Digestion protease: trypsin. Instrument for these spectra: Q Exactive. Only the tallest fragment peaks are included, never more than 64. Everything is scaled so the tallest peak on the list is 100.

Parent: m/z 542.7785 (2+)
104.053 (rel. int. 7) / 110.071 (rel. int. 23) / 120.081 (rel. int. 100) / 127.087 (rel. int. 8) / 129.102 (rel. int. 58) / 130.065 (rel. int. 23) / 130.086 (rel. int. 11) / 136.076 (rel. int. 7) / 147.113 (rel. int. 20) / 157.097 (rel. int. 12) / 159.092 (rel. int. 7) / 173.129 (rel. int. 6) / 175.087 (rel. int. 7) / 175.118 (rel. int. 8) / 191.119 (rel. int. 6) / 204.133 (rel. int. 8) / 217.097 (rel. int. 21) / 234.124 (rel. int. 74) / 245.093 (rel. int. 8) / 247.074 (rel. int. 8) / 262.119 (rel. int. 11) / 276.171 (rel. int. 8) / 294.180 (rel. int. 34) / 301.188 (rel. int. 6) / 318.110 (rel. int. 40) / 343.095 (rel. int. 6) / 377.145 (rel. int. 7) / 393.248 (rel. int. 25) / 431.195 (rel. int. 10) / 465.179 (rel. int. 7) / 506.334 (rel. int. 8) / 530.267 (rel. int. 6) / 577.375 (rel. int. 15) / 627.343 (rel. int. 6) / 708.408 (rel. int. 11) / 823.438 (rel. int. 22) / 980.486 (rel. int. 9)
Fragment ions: 104.053 (Imm-M) | 120.081 (Imm-F) | 129.102 (y(1)-H2O) | 130.086 (y(1)-NH3) | 147.113 (y(1)) | 234.124 (a(2)) | 245.093 (b(2)-NH3) | 247.074 (int. DM) | 262.119 (b(2)) | 276.171 (y(2)-H2O) | 294.180 (y(2)) | 318.110 (int. DMA) | 377.145 (b(3)) | 393.248 (y(3)) | 431.195 (int. DMAI) | 465.179 (int. FDMA) | 506.334 (y(4)) | 577.375 (y(5)) | 708.408 (y(6)) | 823.438 (y(7))
Candidates, best first:
1) NFDMAIVFK (99%)
Modifications: none | Molecular formula: C51H77N11O13S | Monoisotopic mass: 1083.5423 Da | Backbone bonds with an ion: 7 of 8 | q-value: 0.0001 | Neutral mass: 1083.542 Da